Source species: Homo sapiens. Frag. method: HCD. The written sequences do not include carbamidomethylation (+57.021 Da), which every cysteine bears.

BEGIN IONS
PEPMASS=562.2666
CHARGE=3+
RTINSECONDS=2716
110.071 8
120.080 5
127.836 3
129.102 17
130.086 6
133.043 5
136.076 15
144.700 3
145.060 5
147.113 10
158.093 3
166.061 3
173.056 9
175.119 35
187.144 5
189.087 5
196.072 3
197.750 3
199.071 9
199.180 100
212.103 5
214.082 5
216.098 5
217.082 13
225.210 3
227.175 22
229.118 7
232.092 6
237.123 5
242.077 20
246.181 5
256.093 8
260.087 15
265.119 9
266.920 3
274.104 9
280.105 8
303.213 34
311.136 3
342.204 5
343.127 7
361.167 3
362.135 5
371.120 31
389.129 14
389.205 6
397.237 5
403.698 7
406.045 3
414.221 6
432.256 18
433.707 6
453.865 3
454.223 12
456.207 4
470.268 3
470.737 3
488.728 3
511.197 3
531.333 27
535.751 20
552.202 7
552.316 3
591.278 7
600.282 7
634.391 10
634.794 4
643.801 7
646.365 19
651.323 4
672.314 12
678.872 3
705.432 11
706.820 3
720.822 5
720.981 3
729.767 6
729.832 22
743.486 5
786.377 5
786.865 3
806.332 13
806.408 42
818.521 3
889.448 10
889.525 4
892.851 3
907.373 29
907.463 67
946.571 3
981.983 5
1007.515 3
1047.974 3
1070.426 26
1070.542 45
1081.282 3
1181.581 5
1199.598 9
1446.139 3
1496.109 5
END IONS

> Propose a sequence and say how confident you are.
LLDGSEYTCDVEKR
Confidence in the match: 99%

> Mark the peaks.
133.043 = Imm-C(cam); 136.076 = Imm-Y; 158.093 = y1-NH3; 175.119 = y1; 199.180 = a2; 227.175 = b2; 242.077 = int DGS-H2O; 256.093 = int GSE-H2O; 260.087 = int DGS; 274.104 = int GSE; 303.213 = y2; 342.204 = b3; 389.129 = int DGSE; 403.698 = y6++; 432.256 = y3; 454.223 = y7++; 531.333 = y4; 535.751 = y8++; 591.278 = y9-H2O++; 600.282 = y9++; 634.794 = y10-H2O++

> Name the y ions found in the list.
y1, y2, y3, y4, y6, y7, y8 and y9.

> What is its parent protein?
Band 4.1-like protein 3 (EPB41L3, Q9Y2J2), residues 116 to 129.

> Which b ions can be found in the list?
b2 and b3.

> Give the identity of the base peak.
The peak at m/z 199.180 is assigned to a2, which represents the first 2 residues (LL), charge 1+, minus CO.